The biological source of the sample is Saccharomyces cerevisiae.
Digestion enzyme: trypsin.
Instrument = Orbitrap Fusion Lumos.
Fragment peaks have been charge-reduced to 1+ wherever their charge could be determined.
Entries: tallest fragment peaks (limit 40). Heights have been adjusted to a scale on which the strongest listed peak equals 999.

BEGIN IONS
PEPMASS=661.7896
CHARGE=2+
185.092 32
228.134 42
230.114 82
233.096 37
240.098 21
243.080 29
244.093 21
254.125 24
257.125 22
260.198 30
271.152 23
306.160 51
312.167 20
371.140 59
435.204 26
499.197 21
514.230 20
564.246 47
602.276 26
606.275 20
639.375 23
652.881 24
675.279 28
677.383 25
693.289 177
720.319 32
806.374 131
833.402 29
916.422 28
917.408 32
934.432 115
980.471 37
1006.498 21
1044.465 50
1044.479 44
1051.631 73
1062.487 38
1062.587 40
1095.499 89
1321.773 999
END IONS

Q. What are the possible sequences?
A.
1. EMQQIEEEMR - 0.99

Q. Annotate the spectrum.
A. 233.096 (a2), 243.080 (b2-H2O), 306.160 (y2), 371.140 (b3-H2O), 435.204 (y3), 499.197 (b4-H2O), 564.246 (y4), 675.279 (y5-H2O), 693.289 (y5), 806.374 (y6), 916.422 (y7-H2O), 917.408 (y7-NH3), 934.432 (y7), 1044.479 (y8-H2O), 1062.487 (y8)

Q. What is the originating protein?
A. Nucleolar complex-associated protein 3 (NOC3, Q07896), residues 379 to 388.

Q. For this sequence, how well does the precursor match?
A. The calculated m/z comes out at 661.7894, for an error of +0.3 ppm.

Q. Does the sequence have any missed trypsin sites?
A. No site was missed.